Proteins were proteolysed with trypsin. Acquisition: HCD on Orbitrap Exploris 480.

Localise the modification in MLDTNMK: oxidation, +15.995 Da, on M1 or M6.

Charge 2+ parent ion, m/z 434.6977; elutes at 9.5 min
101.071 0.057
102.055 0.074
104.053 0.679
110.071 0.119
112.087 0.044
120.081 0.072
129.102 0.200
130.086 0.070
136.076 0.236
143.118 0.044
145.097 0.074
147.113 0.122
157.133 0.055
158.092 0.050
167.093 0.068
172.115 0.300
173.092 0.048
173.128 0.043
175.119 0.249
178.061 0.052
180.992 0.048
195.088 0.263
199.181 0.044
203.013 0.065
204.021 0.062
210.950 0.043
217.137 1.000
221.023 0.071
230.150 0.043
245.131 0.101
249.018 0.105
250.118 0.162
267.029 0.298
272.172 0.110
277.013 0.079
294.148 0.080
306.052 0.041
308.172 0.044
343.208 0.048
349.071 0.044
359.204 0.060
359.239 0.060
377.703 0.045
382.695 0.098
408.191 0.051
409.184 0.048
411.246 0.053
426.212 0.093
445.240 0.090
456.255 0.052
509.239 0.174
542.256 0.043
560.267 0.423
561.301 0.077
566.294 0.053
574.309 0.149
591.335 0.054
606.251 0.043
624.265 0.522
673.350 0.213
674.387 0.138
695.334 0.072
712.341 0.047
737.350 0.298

Judged by y4 at 509.239, y5 at 624.265 and y6 at 737.350, the fit is to M6 and not to M1. The site turns out to be M6: MLDTNM[Oxidation]K.

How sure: 0.99
Assigned peaks: 104.053 -> imm. M; 129.102 -> y1-H2O; 130.086 -> y1-NH3; 147.113 -> y1; 217.137 -> a2; 230.150 -> y2-CH4SO; 245.131 -> b2; 294.148 -> y2; 408.191 -> y3; 445.240 -> y4-CH4SO; 509.239 -> y4; 560.267 -> y5-CH4SO; 606.251 -> y5-H2O; 624.265 -> y5; 673.350 -> y6-CH4SO; 737.350 -> y6